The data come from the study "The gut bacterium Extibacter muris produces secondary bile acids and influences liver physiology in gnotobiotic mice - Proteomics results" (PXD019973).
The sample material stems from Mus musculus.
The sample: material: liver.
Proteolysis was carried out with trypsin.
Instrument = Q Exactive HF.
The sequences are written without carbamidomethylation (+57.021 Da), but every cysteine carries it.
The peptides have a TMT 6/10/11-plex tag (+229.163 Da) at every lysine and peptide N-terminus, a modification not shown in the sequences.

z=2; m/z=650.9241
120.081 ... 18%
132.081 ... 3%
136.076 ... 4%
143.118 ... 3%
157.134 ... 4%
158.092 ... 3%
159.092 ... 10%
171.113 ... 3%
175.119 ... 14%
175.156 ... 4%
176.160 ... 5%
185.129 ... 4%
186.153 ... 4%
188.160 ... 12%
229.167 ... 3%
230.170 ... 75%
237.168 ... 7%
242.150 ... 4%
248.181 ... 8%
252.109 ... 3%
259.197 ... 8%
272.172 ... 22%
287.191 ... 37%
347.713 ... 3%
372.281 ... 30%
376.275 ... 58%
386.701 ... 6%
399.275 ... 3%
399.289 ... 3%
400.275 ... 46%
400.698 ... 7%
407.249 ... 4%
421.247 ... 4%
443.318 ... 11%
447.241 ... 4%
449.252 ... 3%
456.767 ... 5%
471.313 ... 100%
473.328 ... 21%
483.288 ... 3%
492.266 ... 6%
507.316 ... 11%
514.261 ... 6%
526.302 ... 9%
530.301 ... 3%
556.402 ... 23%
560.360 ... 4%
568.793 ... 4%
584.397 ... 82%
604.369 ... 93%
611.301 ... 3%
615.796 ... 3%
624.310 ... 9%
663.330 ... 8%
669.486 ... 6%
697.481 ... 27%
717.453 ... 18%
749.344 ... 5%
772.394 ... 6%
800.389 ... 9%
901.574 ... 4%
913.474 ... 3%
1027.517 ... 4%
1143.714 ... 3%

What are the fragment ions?
376.28	y1
507.32	y2
604.37	y3
717.45	y4
901.57	y6
287.19	b1
400.28	b2
471.31	b3
584.40	b4
697.48	b5
259.20	a1
372.28	a2
443.32	a3
556.40	a4
669.49	a5
157.13	internal IA-CO
185.13	internal IA
230.17	tag ion

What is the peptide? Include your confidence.
GIAIIPMK
Conf.: 99%

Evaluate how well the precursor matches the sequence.
Theoretical m/z = 650.9250, thus error = -1.4 ppm.

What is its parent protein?
Aldehyde oxidase 3 (Aox3, G3X982), residues 1002 to 1009.

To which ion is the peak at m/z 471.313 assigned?
That peak, m/z 471.313, is b3: the first 3 residues (GIA), charge 1+.

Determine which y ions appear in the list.
y1, y2, y3, y4 and y6.